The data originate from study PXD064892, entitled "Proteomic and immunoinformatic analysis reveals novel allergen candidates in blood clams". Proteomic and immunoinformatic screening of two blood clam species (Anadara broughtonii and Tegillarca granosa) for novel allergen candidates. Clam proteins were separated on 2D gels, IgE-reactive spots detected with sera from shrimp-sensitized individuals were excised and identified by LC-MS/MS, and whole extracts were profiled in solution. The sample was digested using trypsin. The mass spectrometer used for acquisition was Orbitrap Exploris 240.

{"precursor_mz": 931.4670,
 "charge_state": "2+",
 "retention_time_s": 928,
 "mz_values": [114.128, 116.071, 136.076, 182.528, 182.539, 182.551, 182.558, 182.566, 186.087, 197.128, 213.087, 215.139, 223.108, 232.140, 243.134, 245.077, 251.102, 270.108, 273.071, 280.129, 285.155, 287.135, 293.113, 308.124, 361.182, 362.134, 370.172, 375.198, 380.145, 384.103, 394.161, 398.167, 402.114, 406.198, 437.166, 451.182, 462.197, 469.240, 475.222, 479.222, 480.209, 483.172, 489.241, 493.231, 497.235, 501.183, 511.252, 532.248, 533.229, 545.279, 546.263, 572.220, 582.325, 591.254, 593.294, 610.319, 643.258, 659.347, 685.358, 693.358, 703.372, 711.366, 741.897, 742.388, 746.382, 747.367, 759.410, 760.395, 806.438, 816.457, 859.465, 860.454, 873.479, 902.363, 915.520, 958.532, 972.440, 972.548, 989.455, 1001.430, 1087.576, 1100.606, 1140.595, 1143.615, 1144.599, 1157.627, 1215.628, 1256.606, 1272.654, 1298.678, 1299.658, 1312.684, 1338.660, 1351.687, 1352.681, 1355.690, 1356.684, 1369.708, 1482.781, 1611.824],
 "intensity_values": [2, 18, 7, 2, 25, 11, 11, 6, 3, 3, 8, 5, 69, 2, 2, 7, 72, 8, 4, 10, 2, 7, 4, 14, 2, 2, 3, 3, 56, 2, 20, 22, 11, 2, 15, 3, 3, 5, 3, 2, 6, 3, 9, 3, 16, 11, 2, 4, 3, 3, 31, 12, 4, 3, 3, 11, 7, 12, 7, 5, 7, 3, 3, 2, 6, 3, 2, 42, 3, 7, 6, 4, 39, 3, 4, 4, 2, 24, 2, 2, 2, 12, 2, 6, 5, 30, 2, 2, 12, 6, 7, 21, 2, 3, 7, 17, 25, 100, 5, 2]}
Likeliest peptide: SYELPDGQIITIGNE(+57.02)R
Probability: 55%
Next best: none
Precursor neutral mass: 1860.919 Da
Fragment annotation: 136.076 -> immonium Y | 186.087 -> internal-GQ | 197.128 -> internal-IT-H2O | 213.087 -> internal-PD | 215.139 -> internal-IT | 223.108 -> a2 | 243.134 -> internal-EL | 251.102 -> b2 | 270.108 -> internal-PDG | 285.155 -> internal-IGN | 293.113 -> internal-YE | 361.182 -> y2 | 362.134 -> b3-H2O | 380.145 -> b3 | 398.167 -> internal-PDGQ | 406.198 -> internal-YEL | 475.222 -> y3 | 493.231 -> b4 | 511.252 -> internal-PDGQI | 532.248 -> y4 | 685.358 -> y12^2 | 741.897 -> y13^2 | 746.382 -> y6 | 859.465 -> y7 | 972.548 -> y8 | 1100.606 -> y9 | 1140.595 -> y10-NH3 | 1157.627 -> y10 | 1272.654 -> y11 | 1312.684 -> b12-H2O | 1351.687 -> y12-H2O | 1352.681 -> y12-NH3 | 1369.708 -> y12 | 1482.781 -> y13 | 1611.824 -> y14